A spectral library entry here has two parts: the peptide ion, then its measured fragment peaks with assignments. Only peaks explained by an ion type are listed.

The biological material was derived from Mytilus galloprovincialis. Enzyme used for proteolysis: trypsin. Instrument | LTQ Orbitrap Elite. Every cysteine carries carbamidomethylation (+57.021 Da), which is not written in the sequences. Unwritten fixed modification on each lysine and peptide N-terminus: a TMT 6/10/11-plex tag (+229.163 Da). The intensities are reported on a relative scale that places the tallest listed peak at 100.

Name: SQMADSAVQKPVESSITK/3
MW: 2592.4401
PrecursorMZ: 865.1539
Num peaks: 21
230.17 100 whole tag
289.21 6 a1
317.20 15 b1
376.28 18 y1
417.27 5 a2
477.32 20 y2
548.31 7 a3
576.30 13 b3
590.41 5 y3
647.34 7 b4
677.44 6 y4
762.36 29 b5
764.47 12 y5
849.40 17 b6
892.44 9 a7
893.51 13 y6
920.43 23 b7
1019.50 18 b8
1089.64 42 y8
1147.56 17 b9
1504.82 14 b10
P(correct): 0.99

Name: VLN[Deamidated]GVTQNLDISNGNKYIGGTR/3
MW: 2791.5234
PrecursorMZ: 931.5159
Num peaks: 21
175.12 16 y1
230.17 100 whole tag
272.12 7 int N[Deamidated]GV
301.24 34 a1
329.24 50 b1
390.21 11 y4
442.32 20 b2
503.29 7 y5
557.35 59 b3
614.37 29 b4
685.44 16 a5
713.44 25 b5
796.47 7 b6-H2O
814.48 15 b6
1056.58 7 b8
1194.67 8 y9
1284.70 12 b10
1308.71 11 y10
1378.71 8 y11-NH3
1395.76 21 y11
1508.82 19 y12
P(correct): 0.99